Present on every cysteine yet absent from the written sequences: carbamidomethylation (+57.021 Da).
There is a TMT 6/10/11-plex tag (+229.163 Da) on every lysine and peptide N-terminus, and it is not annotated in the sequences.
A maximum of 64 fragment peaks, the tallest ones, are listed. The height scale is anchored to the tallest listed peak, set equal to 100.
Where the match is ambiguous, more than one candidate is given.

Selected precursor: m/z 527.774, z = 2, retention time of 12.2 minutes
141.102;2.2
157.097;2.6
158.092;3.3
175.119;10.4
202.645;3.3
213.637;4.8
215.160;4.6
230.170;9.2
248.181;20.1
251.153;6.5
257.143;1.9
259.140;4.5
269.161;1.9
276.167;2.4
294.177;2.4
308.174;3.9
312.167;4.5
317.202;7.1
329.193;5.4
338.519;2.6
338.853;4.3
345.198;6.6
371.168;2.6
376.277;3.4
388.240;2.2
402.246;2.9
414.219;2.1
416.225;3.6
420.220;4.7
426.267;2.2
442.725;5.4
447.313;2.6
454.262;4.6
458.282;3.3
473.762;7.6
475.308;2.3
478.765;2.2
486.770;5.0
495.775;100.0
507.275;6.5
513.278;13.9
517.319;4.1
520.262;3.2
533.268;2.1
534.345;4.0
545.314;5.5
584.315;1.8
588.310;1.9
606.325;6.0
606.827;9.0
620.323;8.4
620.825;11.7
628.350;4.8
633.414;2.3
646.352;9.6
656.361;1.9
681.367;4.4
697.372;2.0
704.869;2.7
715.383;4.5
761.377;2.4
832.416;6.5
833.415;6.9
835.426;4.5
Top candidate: DLSM(ox)STR
Probability correct: 0.90
Modified residues: oxidation on M4
Chemical formula: C39[13C]4H76N11[15N]O16S
Source protein: Zinc finger protein 330 (Zfp330, D3ZSN4)
Protein's organism: Rattus norvegicus
Observed mass: 1053.533 Da
Annotation:
* 175.119 = y1
* 276.167 = y2
* 345.198 = b1
* 458.282 = b2
* 545.314 = b3
* 158.092 = y1-NH3
* 259.140 = y2-NH3
* 533.268 = y5-CH4SO
* 646.352 = y6-CH4SO
* 628.350 = b4-CH4SO
* 715.383 = b5-CH4SO
* 761.377 = b5-H2O
* 317.202 = a1
* 517.319 = a3
* 495.775 = parent-CH4SO 2+
* 230.170 = intact tag

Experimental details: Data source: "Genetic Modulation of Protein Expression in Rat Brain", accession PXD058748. Sample source (organism): Rattus norvegicus. Sample conditions: material: whole brain. Protein digestion was performed with trypsin. Acquisition: HCD on Orbitrap Fusion.